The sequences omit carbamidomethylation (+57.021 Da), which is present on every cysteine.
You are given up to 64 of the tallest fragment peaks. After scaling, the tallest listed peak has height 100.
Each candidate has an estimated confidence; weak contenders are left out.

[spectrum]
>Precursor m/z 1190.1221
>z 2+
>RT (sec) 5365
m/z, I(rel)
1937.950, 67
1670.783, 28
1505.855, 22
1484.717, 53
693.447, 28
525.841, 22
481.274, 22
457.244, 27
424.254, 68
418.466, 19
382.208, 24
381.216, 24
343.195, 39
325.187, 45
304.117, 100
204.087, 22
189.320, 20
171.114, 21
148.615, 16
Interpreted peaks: [(171.114, "b(2)"), (325.187, "b(4)-H2O"), (343.195, "b(4)"), (424.254, "b(5)-H2O"), (457.244, "y(3)"), (481.274, "b(6)-H2O"), (1484.717, "y(13)"), (1937.950, "y(18)")]
Candidate: AVATVGPISVAIDAGHTSFQFYK 0.60
Measured neutral mass: 2378.230 Da

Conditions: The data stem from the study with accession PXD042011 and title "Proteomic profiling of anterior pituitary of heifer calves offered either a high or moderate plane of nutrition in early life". The analysed material came from Bos taurus. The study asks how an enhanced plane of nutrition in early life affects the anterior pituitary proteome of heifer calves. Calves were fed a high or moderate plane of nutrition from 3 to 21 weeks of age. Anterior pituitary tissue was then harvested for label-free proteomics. Sample details: material: anterior pituitary; time: 21 weeks of age. Proteolysis: trypsin. Fragmentation: HCD; instrument: Q Exactive HF.